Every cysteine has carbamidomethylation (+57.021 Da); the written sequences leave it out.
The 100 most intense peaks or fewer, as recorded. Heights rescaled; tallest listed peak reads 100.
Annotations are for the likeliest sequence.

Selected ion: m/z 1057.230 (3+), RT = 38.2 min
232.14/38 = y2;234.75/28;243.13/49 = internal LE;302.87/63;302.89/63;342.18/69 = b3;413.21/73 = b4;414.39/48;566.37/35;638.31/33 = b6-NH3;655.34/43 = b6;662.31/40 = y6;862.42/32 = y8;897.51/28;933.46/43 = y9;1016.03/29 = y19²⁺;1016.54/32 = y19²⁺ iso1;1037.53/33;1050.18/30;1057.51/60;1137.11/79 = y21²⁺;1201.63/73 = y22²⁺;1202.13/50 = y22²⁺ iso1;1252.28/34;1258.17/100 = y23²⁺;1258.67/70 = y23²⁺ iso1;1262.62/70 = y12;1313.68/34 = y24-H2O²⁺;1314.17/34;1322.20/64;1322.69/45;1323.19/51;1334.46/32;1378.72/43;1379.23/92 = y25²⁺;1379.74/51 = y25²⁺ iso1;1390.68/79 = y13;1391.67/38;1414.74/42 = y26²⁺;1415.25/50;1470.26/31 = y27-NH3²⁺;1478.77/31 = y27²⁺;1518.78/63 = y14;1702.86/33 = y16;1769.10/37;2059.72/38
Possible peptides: {"NVQALEIELQ[Deamidated]SQLALKQSLEASLAETEGR": 0.70, "NVQALEIELQSQLALKQSLEASLAETEGR with an M+1 precursor": 0.10}
Source protein: Keratin, type I cytoskeletal 10 (KRT10, P13645)
Protein positions: 371-399
Organism: Homo sapiens

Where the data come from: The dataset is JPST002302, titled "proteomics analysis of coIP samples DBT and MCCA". Sample source (organism): Mus musculus. Experimental condition: genotype: wild type; treatment: anti-MCCA antibody pull-down. Proteins were proteolysed with trypsin. The spectra come from Q Exactive, and fragmentation was by HCD.